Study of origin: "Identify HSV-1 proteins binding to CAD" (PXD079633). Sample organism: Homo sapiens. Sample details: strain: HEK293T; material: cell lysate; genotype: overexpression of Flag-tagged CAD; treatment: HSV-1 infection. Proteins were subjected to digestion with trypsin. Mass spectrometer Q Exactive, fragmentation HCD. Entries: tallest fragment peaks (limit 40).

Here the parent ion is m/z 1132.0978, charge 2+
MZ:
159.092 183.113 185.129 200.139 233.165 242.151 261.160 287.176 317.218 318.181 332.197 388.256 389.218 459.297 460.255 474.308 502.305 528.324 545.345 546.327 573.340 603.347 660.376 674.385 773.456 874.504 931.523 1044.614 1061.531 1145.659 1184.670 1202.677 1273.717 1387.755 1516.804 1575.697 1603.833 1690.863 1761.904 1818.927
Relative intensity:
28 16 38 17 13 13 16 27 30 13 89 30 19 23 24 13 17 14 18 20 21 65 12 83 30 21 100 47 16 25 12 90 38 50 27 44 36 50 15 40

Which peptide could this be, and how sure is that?
ALFLGASSENAGTLGTVAGSAAGLK
Probability: 99%

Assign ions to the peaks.
317.218 → y3
388.256 → y4
459.297 → y5
546.327 → y6
603.347 → y7
674.385 → y8
773.456 → y9
874.504 → y10
931.523 → y11
1044.614 → y12
1145.659 → y13
1202.677 → y14
1273.717 → y15
1387.755 → y16
1516.804 → y17
1603.833 → y18
1690.863 → y19
1761.904 → y20
1818.927 → y21
185.129 → b2
332.197 → b3
502.305 → b5
573.340 → b6
660.376 → b7
1061.531 → b11
528.324 → y6-18
1184.670 → y14-18
474.308 → a5
545.345 → a6
233.165 → LF-28 internal
242.151 → LGA internal
261.160 → LF internal
318.181 → FLG internal
389.218 → FLGA internal

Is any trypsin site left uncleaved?
No site was missed.

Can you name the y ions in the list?
y3, y4, y5, y6, y7, y8, y9, y10, y11, y12, y13, y14, y15, y16, y17, y18, y19, y20 and y21.